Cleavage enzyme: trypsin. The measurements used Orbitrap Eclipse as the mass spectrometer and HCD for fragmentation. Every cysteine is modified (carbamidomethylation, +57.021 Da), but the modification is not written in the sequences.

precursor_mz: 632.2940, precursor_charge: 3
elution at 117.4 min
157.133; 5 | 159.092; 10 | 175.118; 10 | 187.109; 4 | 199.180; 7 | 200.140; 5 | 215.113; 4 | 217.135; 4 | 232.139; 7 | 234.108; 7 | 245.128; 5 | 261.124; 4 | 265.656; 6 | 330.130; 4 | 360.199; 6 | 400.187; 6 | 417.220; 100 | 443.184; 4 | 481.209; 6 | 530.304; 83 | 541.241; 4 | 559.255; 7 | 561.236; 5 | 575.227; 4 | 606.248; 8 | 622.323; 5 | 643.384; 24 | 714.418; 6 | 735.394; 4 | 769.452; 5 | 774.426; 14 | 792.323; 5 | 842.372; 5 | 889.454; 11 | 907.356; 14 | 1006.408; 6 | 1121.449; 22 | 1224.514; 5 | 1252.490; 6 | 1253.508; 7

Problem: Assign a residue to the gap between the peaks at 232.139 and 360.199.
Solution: Between the peaks lies a gap of 128.060, matching glutamine (Q), for which the residue mass is 128.059.

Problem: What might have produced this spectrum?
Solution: AAGDQYWDVDMLLGQGR
Assignment confidence: very high, 99%
Alternatives: none

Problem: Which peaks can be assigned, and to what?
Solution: y4 = 417.22, y5 = 530.30, y6 = 643.38, b10 = 1121.45, b8 = 907.36, y7 = 774.43, y8 = 889.45, y1 = 175.12, immonium W = 159.09, b6 = 606.25, y2 = 232.14, b11 = 1252.49, y3 = 360.20, y5++ = 265.66, y4-NH3 = 400.19, b9 = 1006.41, b7 = 792.32, internal-DVD = 330.13, y2-NH3 = 215.11, b5 = 443.18

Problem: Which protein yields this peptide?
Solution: Gag polyprotein (gag, A0A7T1TE35), residues 322 to 338 (not unique: other genes encoding it, 1).